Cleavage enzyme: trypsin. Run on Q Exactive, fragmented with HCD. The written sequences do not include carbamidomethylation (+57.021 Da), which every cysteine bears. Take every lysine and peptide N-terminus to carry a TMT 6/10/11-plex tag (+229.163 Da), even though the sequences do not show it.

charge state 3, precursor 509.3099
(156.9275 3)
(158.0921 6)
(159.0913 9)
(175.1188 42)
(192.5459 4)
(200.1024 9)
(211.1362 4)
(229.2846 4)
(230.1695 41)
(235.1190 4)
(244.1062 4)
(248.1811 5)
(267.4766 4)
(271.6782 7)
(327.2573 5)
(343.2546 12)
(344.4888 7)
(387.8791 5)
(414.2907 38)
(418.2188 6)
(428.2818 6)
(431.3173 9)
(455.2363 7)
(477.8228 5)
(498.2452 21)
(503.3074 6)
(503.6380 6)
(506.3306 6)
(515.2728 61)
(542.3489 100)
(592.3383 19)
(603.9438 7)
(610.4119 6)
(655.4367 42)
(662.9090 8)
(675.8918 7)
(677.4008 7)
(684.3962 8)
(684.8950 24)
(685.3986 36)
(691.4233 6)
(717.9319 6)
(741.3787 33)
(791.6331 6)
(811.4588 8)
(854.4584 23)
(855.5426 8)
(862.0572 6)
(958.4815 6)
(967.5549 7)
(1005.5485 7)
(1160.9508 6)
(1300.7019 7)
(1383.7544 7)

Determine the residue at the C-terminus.
R, arginine.

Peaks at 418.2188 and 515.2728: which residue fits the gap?
The interval measures 97.0540 and matches proline (P), residue mass 97.0528.

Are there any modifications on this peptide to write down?
No reportable modification.

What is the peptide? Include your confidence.
  LAQLLSRPGWR	0.99

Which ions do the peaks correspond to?
158.0921 = y1-NH3; 159.0913 = W immonium; 175.1188 = y1; 200.1024 = internal AQ; 230.1695 = tag ion; 244.1062 = internal GW; 343.2546 = b1; 414.2907 = b2; 418.2188 = y3; 498.2452 = y4-NH3; 503.3074 = parent-H2O^3+; 503.6380 = parent-NH3^3+; 506.3306 = b7^2+; 515.2728 = y4; 542.3489 = b3; 592.3383 = y10^2+; 655.4367 = b4; 741.3787 = y6-NH3; 854.4584 = y7-NH3; 855.5426 = b6; 967.5549 = y8-NH3

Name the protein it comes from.
Vacuolar protein sorting-associated protein 33A (VPS33A, Q96AX1), residues 499 to 509.

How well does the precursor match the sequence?
Referenced to the computed m/z of 509.3103, the error is -0.9 ppm.